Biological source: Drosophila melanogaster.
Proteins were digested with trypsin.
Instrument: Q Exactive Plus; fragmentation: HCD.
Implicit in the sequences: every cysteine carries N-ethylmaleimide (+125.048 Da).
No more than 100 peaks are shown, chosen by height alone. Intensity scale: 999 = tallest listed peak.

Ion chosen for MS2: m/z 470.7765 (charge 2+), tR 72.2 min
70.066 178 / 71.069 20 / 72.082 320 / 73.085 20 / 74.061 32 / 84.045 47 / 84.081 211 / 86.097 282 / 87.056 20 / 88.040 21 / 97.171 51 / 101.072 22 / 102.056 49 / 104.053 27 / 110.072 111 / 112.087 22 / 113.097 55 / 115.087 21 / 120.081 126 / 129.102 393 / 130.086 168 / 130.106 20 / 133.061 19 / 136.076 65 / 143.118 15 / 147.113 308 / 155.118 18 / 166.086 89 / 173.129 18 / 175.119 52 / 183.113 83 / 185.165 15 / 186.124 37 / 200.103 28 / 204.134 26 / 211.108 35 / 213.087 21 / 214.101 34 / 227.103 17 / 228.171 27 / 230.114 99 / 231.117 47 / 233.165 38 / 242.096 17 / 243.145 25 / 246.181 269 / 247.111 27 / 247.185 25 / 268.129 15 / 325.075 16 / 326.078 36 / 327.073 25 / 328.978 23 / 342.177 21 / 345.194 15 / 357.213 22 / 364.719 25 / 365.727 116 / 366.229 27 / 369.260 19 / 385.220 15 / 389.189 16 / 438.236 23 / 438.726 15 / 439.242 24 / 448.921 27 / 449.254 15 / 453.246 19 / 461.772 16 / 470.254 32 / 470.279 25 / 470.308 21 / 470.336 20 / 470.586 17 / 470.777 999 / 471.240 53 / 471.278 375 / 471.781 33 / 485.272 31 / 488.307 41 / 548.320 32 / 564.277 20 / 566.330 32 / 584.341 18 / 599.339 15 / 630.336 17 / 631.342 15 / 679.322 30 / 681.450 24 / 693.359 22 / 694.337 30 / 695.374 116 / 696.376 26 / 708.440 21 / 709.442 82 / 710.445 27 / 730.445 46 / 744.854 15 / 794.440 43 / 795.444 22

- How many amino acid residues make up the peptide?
  9 residues in total.

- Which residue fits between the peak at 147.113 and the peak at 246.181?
  Gap of 99.068 observed, consistent with residue mass 99.068 for valine (V).

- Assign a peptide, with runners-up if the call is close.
  1. [Gln->pyro-Glu]-QVGGKLEVK | confident

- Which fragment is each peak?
  470.777 precursor^2+ | 129.102 y1-H2O | 471.278 precursor^2+ isotope | 72.082 imm V | 147.113 y1 | 86.097 imm L/I | 246.181 y2 | 84.081 imm K-NH3 | 130.086 y1-NH3 | 695.374 b7 | 365.727 y7^2+ | 183.113 a2 | 102.056 imm E | 84.045 a1 | 730.445 y7 | 794.440 b8 | 488.307 y4 | 186.124 int. GK | 211.108 b2 | 471.781 precursor^2+ 2nd isotope | 566.330 b6 | 548.320 b6-H2O | 366.229 y7^2+ isotope | 228.171 y2-H2O | 696.376 b7 isotope | 247.185 y2 isotope | 243.145 int. GGK | 101.072 imm Q | 357.213 y3-H2O | 795.444 b8 isotope | 130.106 y1-H2O isotope | 73.085 imm V isotope | 453.246 b5 | 461.772 precursor-H2O^2+ | 268.129 b3

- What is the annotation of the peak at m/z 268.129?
  It is b3 at m/z 268.129: the first 3 residues (QVG), charge 1+.

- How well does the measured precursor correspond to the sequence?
  The calculated value is m/z 470.7767, and the resulting error is -0.5 ppm.

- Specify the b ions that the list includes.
  b2, b3, b5, b6, b7 and b8.